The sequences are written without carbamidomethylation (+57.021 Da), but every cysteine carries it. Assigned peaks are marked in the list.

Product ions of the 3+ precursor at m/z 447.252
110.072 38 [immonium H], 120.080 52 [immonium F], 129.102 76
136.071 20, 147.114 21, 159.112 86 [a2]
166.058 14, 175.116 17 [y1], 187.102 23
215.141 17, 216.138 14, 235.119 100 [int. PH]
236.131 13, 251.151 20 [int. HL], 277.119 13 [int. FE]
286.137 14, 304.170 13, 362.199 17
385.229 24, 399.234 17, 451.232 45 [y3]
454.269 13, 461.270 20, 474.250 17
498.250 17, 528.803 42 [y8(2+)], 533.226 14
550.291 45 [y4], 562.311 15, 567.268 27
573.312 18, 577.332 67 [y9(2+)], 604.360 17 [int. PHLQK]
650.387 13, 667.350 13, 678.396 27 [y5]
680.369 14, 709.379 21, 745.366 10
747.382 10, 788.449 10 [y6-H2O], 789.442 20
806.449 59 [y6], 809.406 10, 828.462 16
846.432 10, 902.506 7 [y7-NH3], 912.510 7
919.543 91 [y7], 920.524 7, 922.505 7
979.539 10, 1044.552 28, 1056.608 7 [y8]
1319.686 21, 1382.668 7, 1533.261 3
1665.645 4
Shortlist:
#1 SVPHLQKVFER (99%)
PTMs: none
Formula: C61H98N18O16
Share of listed intensity explained: 53%
Bond coverage: 8 of 10
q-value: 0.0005
Stretches of unproven order: S1-V2, F9-E10

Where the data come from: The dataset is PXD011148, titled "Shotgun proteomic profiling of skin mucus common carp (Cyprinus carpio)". Material from Cyprinus carpio was analysed. Sample conditions: material: skin mucus; treatment: Ichthyophthirius multifiliis exposure by cohabitation; time: 9 days post-exposure; group: exposed 9 days. Protease used: trypsin. Spectra were acquired on TripleTOF 5600.